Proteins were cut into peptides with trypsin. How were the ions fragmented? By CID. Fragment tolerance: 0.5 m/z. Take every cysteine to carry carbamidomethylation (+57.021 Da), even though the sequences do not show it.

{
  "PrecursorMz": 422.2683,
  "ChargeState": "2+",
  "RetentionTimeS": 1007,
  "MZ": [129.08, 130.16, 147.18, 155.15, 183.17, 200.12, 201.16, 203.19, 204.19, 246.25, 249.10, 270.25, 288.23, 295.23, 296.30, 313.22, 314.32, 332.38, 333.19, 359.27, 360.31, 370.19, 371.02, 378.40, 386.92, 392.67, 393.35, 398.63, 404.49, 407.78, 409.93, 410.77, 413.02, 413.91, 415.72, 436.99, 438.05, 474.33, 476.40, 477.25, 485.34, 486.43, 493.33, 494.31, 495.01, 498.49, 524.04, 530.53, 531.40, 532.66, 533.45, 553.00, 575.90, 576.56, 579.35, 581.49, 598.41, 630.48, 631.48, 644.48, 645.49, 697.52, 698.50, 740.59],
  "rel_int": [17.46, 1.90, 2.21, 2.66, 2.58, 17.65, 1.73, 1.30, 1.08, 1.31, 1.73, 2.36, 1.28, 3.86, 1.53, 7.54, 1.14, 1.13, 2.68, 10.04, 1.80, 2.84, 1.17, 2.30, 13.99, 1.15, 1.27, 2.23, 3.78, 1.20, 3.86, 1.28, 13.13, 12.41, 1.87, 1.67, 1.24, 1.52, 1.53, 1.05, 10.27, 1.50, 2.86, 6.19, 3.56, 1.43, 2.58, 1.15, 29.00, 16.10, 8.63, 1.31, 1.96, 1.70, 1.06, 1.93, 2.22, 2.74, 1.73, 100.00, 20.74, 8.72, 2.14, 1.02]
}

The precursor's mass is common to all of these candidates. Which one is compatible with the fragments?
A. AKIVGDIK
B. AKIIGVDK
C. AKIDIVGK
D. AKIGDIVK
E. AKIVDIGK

D. Per candidate, the matched b and y ions number 7 for A, 7 for B, 8 for C, 13 for D and 8 for E.

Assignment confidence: 0.99
Peak identities: 129.08: y1-18; 147.18: y1; 183.17: b2-17; 200.12: b2; 295.23: b3-18; 313.22: b3; 359.27: y3; 360.31: y3 isotope; 370.19: b4; 386.92: y7^2; 485.34: b5; 486.43: b5 isotope; 531.40: y5; 598.41: b6; 644.48: y6; 645.49: y6 isotope; 697.52: b7; 698.50: b7 isotope